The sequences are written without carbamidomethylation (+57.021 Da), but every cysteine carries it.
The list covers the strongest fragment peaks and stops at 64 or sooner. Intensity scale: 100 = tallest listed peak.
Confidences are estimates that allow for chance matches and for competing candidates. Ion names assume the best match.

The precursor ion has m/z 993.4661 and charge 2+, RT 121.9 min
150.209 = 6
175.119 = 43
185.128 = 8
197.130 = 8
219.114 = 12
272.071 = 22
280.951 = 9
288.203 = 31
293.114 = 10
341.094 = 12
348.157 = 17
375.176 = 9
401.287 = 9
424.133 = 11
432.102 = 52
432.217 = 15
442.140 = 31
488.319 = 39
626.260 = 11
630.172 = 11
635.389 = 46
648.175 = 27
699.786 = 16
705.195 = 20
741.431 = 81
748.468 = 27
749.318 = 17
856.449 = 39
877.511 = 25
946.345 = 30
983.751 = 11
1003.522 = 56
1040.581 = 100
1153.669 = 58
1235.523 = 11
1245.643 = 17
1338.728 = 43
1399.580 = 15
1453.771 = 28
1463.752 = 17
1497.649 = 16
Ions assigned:
175.119,y1
272.071,b2
288.203,y2
293.114,int(YE)
401.287,y3
432.102,b3
488.319,y4
630.172,b5-H2O
635.389,y5
648.175,b5
705.195,b6
748.468,y6
877.511,y7
946.345,b8
1040.581,y8
1153.669,y9
1338.728,y11
1453.771,y12
Sequence: CQ(-nh3)CTDGQIYEIFSLIR 75%; or another sequence or form 25%
Observed mass: 1984.918 Da

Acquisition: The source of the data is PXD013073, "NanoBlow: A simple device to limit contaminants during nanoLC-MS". This one is from Mus musculus. Conditions of this sample: material: brain tryptic digest; dose: 100 ng peptide injected. Enzymatic digestion was performed using trypsin. Measured on Q Exactive (HCD).